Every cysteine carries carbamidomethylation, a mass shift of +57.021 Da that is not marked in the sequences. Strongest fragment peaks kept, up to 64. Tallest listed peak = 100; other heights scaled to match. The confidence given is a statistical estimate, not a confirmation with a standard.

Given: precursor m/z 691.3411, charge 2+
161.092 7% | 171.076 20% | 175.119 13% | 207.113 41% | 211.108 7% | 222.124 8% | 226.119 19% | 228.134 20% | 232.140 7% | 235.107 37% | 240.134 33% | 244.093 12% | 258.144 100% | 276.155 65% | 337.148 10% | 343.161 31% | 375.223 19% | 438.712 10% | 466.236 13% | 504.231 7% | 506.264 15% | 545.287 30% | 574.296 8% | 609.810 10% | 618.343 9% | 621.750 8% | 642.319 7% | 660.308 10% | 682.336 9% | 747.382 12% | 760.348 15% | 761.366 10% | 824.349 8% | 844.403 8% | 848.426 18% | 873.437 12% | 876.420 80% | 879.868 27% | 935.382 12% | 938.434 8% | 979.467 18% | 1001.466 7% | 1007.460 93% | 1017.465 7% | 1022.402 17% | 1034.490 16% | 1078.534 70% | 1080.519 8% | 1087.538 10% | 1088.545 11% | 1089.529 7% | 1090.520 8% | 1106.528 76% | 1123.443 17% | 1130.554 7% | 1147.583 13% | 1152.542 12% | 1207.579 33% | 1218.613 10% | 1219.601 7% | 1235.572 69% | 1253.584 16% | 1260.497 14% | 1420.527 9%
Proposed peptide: YAINREEMVEK
Posterior probability: 0.99
Mods: none
Chemical formula: C59H96N16O20S
Monoisotopic mass: 1380.6708 Da
Precursor error: -2.2 ppm
Cleavages seen: 8 of 10
Neutral mass: 1380.668 Da
Ions assigned: y2-H2O (258.144), b8 (1007.460), b7 (876.420), b9 (1106.528), a9 (1078.534), b10 (1235.572), y2 (276.155), a2 (207.113), b2 (235.107), a10 (1207.579), int. IN (228.134), y3 (375.223), a7 (848.426), a8 (979.467), y8 (1034.490), y4 (506.264), y9 (1147.583), b6 (747.382), y10 (1218.613), b7++ (438.712), y10++ (609.810), p-H2O++ (682.336), y9++ (574.296), b8++ (504.231), y9-NH3 (1130.554), y8-NH3 (1017.465)
Probable co-eluting peptide: STQPQLCHTSCDDCPIR (3+), giving y1 (175.119), y4 (545.287), y5 (660.308), y8 (1022.402), y9 (1123.443)

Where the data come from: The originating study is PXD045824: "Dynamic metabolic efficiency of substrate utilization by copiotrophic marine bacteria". Species in the dataset: Alteromonas macleodii and Ruegeria pomeroyi DSS-3. The sample: strain: DSS-3; material: cells; medium: acetate. The protease used was trypsin. Measured on Orbitrap Fusion.